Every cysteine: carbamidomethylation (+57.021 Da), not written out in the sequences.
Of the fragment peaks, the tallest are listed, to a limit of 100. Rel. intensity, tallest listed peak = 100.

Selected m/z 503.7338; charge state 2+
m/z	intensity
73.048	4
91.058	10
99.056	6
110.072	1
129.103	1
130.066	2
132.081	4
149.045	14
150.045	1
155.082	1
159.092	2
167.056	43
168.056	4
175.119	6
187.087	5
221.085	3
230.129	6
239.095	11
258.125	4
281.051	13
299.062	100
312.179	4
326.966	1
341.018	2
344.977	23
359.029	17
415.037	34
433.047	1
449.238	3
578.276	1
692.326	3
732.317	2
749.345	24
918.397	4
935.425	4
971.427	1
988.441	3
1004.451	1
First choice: AWGNEHHR
Posterior probability: 0.99
Other possibilities: none found
Modified residues: none | Molecular formula: C43H59N17O12 | Theoretical neutral mass: 1005.4529 Da | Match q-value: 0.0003 | Order taken from the database: none
Ion assignments:
175.119,y1+
312.179,y2+
449.238,y3+
578.276,y4+
692.326,y5+
749.345,y6+
935.425,y7+
258.125,b2+
732.317,y6-NH3+
918.397,y7-NH3+
230.129,a2+
110.072,immonium H
159.092,immonium W

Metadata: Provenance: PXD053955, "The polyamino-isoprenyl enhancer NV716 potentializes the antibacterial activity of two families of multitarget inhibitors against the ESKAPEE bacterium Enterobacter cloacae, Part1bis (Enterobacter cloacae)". This one is from Enterobacter cloacae. Sample details: strain: ATCC 23355; material: cell lysate; extract: streptavidin enrichment of click-labelled proteins. Protease for the digest: trypsin. Source instrument: Q Exactive Plus. Where isotope peaks gave a fragment's charge, it was converted to its singly charged m/z.